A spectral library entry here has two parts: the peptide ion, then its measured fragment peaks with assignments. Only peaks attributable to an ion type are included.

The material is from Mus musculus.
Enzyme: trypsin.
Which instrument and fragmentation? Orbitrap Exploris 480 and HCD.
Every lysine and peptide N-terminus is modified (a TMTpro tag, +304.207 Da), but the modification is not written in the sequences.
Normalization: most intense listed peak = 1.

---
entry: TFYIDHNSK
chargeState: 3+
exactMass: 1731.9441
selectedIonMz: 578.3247
peaks:
  - [1017.575, 0.077, "y6"]
  - [944.512, 1.000, "b5"]
  - [904.489, 0.107, "y5"]
  - [829.484, 0.195, "b4"]
  - [789.468, 0.259, "y4"]
  - [716.398, 0.820, "b3"]
  - [688.406, 0.214, "a3"]
  - [652.400, 0.758, "y3"]
  - [635.374, 0.069, "y3-17"]
  - [553.335, 0.632, "b2"]
  - [541.290, 0.109, "b6^2"]
  - [538.356, 0.663, "y2"]
  - [525.341, 0.112, "a2"]
  - [451.323, 0.386, "y1"]
  - [406.265, 0.284, "b1"]
  - [395.234, 0.125, "y4^2"]
  - [305.216, 0.319, "cleaved tag"]
  - [253.095, 0.141, "internal DH"]
  - [252.111, 0.172, "internal HN"]
  - [225.100, 0.116, "internal DH-28"]
  - [136.077, 0.563, "Y immonium"]
  - [120.082, 0.124, "F immonium"]
Confidence in the match: 99%

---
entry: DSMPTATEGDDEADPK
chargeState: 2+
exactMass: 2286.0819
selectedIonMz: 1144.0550
peaks:
  - [1739.735, 0.134, "b14"]
  - [1721.721, 0.026, "b14-18"]
  - [1649.791, 0.040, "y13"]
  - [1624.705, 0.020, "b13"]
  - [1553.668, 0.022, "b12"]
  - [1424.626, 0.026, "b11"]
  - [1406.615, 0.010, "b11-18"]
  - [1380.654, 0.016, "y10"]
  - [1309.601, 0.035, "b10"]
  - [1279.606, 0.017, "y9"]
  - [1194.570, 0.010, "b9"]
  - [1150.563, 0.042, "y8"]
  - [1137.547, 0.037, "b8"]
  - [1135.048, 0.020, "parent-18^2"]
  - [1119.538, 0.012, "b8-18"]
  - [1109.553, 0.013, "a8"]
  - [1008.504, 0.032, "b7"]
  - [990.495, 0.016, "b7-18"]
  - [978.512, 0.038, "y6"]
  - [907.457, 0.071, "b6"]
  - [889.448, 0.027, "b6-18"]
  - [879.461, 0.018, "a6"]
  - [863.485, 0.029, "y5"]
  - [845.476, 0.016, "y5-18"]
  - [836.421, 0.072, "b5"]
  - [818.408, 0.016, "b5-18"]
  - [735.370, 0.020, "b4"]
  - [734.441, 0.031, "y4"]
  - [663.404, 0.056, "y3"]
  - [638.318, 0.259, "b3"]
  - [620.308, 0.031, "b3-18"]
  - [610.323, 0.145, "a3"]
  - [548.376, 1.000, "y2"]
  - [507.277, 0.166, "b2"]
  - [500.238, 0.012, "internal PTATE"]
  - [489.266, 0.010, "b2-18"]
  - [479.281, 0.019, "a2"]
  - [451.322, 0.055, "y1"]
  - [420.244, 0.137, "b1"]
  - [305.216, 0.052, "cleaved tag"]
Confidence in the match: 99%

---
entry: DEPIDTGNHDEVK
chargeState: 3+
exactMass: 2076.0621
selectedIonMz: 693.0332
peaks:
  - [1318.665, 0.057, "y9"]
  - [1203.635, 0.084, "y8"]
  - [1146.568, 0.398, "b8"]
  - [1118.571, 0.070, "a8"]
  - [1102.588, 0.057, "y7"]
  - [1032.524, 0.146, "b7"]
  - [975.504, 0.083, "b6"]
  - [931.525, 0.182, "y5"]
  - [874.454, 0.685, "b5"]
  - [794.463, 0.704, "y4"]
  - [764.905, 0.136, "y11^2"]
  - [764.353, 0.229, "b11^2"]
  - [759.426, 0.289, "b4"]
  - [756.394, 0.062, "y11-17^2"]
  - [731.430, 0.138, "a4"]
  - [699.832, 0.385, "b10^2"]
  - [691.318, 0.110, "b10-17^2"]
  - [687.357, 0.157, "parent-17^3"]
  - [687.032, 0.068, "parent-18^3"]
  - [679.436, 0.529, "y3"]
  - [661.425, 0.104, "y3-18"]
  - [659.836, 0.060, "y9^2"]
  - [651.323, 0.057, "y9-17^2"]
  - [646.342, 0.126, "b3"]
  - [642.318, 0.100, "b9^2"]
  - [602.322, 0.202, "y8^2"]
  - [593.810, 0.059, "y8-17^2"]
  - [550.392, 0.462, "y2"]
  - [549.288, 0.772, "b2"]
  - [523.288, 0.073, "y6^2"]
  - [521.293, 0.134, "a2"]
  - [466.265, 0.340, "y5^2"]
  - [451.323, 1.000, "y1"]
  - [420.244, 0.366, "b1"]
  - [382.138, 0.087, "internal HDE"]
  - [326.173, 0.129, "internal PID"]
  - [305.216, 0.177, "cleaved tag"]
  - [253.095, 0.170, "internal HD"]
Confidence in the match: 99%

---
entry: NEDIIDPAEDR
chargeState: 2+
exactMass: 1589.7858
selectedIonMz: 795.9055
peaks:
  - [1172.551, 0.011, "y10"]
  - [1043.508, 0.013, "y9"]
  - [1004.529, 0.174, "b6"]
  - [928.480, 0.050, "y8"]
  - [889.501, 0.032, "b5"]
  - [776.416, 0.065, "b4"]
  - [748.418, 0.015, "a4"]
  - [702.311, 0.013, "y6"]
  - [663.331, 0.132, "b3"]
  - [587.282, 1.000, "y5"]
  - [570.255, 0.045, "y5-17"]
  - [569.272, 0.020, "y5-18"]
  - [548.304, 0.026, "b2"]
  - [520.308, 0.013, "a2"]
  - [419.260, 0.023, "b1"]
  - [413.170, 0.026, "internal DPAE"]
  - [305.216, 0.027, "cleaved tag"]
  - [298.142, 0.028, "internal PAE"]
  - [290.148, 0.098, "y2"]
  - [273.121, 0.012, "y2-17"]
  - [175.120, 0.179, "y1"]
  - [169.098, 0.024, "internal PA"]
  - [158.093, 0.014, "y1-17"]
Confidence in the match: 99%